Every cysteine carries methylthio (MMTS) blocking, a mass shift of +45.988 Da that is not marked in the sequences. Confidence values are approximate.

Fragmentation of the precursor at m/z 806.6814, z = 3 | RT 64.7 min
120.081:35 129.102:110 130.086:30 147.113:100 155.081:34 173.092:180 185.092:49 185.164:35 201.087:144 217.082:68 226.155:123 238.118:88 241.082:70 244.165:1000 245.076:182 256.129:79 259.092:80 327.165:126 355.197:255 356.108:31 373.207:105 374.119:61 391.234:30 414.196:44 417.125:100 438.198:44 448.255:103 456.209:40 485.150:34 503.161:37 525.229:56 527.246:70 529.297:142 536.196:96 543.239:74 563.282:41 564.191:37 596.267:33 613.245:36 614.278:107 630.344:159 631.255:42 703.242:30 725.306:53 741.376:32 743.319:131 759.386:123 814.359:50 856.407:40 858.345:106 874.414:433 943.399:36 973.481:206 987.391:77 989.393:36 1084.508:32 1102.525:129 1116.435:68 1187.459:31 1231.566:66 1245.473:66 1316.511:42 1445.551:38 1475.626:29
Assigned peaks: 147.113 y1 +K | 244.165 y2 +P | 373.207 y3 +E | 529.297 y5 +GV | 630.344 y6 +T | 759.386 y7 +E | 874.414 y8 +D | 973.481 y9 +V | 1102.525 y10 +E | 1231.566 y11 +E | 1475.626 y13 +DE | 201.087 b2 +AE | 456.209 b5 +PSA | 527.246 b6 +A | 614.278 b7 +S | 743.319 b8 +E | 814.359 b9 +A | 943.399 b10 +E | 1187.459 b12 +DE | 1316.511 b13 +E | 1445.551 b14 +E | 129.102 y1-18 | 130.086 y1-17 | 226.155 y2-18 | 355.197 y3-18 | 741.376 y7-18 | 856.407 y8-18 | 1084.508 y10-18 | 438.198 b5-18 | 596.267 b7-18 | 725.306 b8-18 | 173.092 a2 | 185.092 internal PS | 217.082 internal SE | 238.118 internal PSA-18 | 241.082 internal EE-18 | 245.076 internal ED | 256.129 internal PSA | 259.092 internal EE | 327.165 internal PSAA | 356.108 internal EDE-18 | 374.119 internal EDE | 414.196 internal PSAAS | 503.161 internal EDEE | 543.239 internal PSAASE
Assignment: AEPSAASEAEDEEEVDETGVEPK
Confidence in the match: confident, 99%
Modifications: none; Molecular formula: C98H152N24O47; Calculated mass: 2417.0242 Da; Precursor mass error: -0.7 ppm; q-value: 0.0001; Source protein: NAC-A/B domain-containing protein (AXG93_1406s1270, A0A176W222); Location: 145-167; Protein's organism: Marchantia polymorpha; Observed mass: 2417.022 Da; Order not shown by the fragments: A1-E2, P3-A5, D11-E12, G19-V20

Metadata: Sample from Marchantia polymorpha. Digest: trypsin. Fragment spectra were generated by HCD and measured on Orbitrap Exploris 480.